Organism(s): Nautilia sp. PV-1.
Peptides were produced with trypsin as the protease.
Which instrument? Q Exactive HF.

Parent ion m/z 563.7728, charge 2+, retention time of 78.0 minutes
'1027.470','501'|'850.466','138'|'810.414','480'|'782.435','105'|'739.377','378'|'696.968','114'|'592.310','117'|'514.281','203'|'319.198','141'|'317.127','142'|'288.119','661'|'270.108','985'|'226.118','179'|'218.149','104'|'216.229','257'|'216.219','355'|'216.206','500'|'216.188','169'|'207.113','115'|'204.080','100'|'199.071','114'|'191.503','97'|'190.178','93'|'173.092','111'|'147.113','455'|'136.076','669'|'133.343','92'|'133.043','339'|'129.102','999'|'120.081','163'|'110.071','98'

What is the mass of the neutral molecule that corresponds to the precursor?
That works out to 1125.531 Da: (m/z − 1.00728) × 2.

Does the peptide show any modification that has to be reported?
Yep: carbamidomethylation on C3 and carbamidomethylation on C6.

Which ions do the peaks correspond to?
147.11 = y1 +K, 218.15 = y2 +A, 319.20 = y3 +T, 592.31 = y5 +C[Carbamidomethyl]L, 739.38 = y6 +F, 810.41 = y7 +A, 1027.47 = y9 +GC[Carbamidomethyl], 317.13 = b3 +VGC[Carbamidomethyl], 129.10 = a2, 120.08 = immonium F, 133.04 = immonium C(cam)

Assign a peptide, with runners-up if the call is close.
VGC[Carbamidomethyl]AFC[Carbamidomethyl]LTAK
Probability correct: 99%

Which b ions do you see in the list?
b3.

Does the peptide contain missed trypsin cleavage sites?
No.